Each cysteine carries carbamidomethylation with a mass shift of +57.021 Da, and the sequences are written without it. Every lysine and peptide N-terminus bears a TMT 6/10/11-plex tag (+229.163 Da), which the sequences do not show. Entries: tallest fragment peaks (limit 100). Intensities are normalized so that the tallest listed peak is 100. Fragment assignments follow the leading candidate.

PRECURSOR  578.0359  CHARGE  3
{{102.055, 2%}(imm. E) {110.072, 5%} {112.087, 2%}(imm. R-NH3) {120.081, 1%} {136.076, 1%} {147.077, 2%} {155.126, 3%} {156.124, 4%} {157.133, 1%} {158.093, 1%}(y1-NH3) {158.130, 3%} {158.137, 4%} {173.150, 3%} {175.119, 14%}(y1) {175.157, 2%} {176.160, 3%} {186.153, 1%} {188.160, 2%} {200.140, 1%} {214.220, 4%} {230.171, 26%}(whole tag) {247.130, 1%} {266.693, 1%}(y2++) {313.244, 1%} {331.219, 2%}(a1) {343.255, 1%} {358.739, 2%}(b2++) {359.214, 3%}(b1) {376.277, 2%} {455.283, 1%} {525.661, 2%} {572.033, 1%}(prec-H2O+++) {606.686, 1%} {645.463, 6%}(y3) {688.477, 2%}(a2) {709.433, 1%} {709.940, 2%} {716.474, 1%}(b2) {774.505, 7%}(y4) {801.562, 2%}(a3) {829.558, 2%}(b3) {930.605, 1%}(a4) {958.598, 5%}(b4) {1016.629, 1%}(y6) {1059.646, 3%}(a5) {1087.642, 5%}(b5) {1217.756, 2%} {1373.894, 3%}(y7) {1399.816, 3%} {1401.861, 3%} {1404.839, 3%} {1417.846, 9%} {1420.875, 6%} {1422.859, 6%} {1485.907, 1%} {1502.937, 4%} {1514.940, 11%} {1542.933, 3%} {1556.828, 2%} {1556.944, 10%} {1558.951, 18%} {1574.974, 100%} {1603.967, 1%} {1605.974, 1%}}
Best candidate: EKLEELKR
Confidence: 0.99
Mods: only the fixed ones | Molecular formula: C69[13C]12H141N16[15N]3O21 | Calculated monoisotopic mass: 1731.0863 Da | Error: -0.3 ppm | Bond coverage: 7 of 7 | Protein match: Putative RNA-binding protein Luc7-like 2 (LUC7L2, Q9Y383) | Protein positions: 223-230 | Precursor neutral mass: 1731.086 Da

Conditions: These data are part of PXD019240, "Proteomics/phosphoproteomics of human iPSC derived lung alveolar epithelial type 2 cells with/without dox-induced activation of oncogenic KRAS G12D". Sample: Homo sapiens. Recorded for this sample: strain: iPSC line with NKX2-1 GFP and SFTPC tdTomato reporters; material: iPSC-derived alveolar epithelial type 2 cells; genotype: doxycycline-inducible KRAS G12D in AAVS1; extract: whole proteome; tmt mix: doxycycline vs vehicle. Protease used: trypsin. The peptides were measured on Q Exactive HF-X. Multiply charged fragments may be listed at their singly charged m/z, since the data were charge-deconvoluted.